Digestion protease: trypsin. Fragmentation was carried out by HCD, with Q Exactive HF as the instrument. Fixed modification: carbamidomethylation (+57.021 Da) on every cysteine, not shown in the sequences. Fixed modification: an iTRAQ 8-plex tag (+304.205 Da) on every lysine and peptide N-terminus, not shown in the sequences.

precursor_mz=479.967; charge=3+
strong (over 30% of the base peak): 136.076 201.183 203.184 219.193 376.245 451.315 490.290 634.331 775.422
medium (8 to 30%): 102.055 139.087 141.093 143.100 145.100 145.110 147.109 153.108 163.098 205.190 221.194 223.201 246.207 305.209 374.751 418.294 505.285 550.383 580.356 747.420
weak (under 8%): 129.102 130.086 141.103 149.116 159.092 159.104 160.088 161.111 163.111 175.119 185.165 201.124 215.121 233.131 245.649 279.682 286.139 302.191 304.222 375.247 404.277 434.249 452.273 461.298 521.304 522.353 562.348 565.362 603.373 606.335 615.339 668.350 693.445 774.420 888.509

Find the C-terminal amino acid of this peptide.
K (lysine).

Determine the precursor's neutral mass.
Taking the proton mass 1.00728 off the m/z and then multiplying by 3 gives 1436.879 Da.

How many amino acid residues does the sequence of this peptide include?
Residues: 8.

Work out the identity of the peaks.
286.139	int LGD
305.209	intact tag
376.245	b1
451.315	y1
490.290	b2
550.383	y2
603.373	b3
775.422	b5
888.509	b6

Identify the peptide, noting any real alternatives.
ANLGDLVK
Match confidence: 0.99